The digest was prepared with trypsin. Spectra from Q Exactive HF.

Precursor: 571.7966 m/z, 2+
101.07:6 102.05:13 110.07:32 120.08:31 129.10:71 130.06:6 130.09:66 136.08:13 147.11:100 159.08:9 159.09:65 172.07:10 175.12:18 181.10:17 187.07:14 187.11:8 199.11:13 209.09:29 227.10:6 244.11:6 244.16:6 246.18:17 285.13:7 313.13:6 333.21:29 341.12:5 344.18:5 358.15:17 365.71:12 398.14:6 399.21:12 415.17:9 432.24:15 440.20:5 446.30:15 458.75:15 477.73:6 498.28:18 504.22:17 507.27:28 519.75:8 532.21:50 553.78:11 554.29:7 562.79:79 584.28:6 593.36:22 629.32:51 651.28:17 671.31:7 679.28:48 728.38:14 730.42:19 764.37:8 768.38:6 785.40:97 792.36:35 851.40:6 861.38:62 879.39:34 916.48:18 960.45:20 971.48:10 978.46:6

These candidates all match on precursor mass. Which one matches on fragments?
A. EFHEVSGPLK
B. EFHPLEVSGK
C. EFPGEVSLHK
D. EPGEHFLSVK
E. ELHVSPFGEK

D fits best. b and y ion matches: 2 for A, 2 for B, 2 for C, 11 for D and 2 for E.

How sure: 99%
Peaks accounted for: 102.05: a1; 110.07: imm(H); 120.08: imm(F); 129.10: y1-H2O; 130.09: y1-NH3; 147.11: y1; 159.08: int GE-CO; 187.07: int GE; 187.11: int SV; 199.11: a2; 209.09: b2-H2O; 227.10: b2; 246.18: y2; 285.13: int HF; 333.21: y3; 365.71: y6^2+; 440.20: b8-H2O^2+; 446.30: y4; 458.75: y8^2+; 507.27: y9^2+; 532.21: b5-H2O; 562.79: precursor-H2O^2+; 593.36: y5; 679.28: b6-H2O; 730.42: y6; 792.36: b7-H2O; 879.39: b8-H2O; 916.48: y8; 978.46: b9-H2O
Probable co-eluting peptide: NGWGVMVSHR (2+, m/z 571.78): 172.07: b2; 175.12: y1; 358.15: b3; 399.21: y3; 415.17: b4; 498.28: y4; 629.32: y5; 728.38: y6; 785.40: y7; 971.48: y8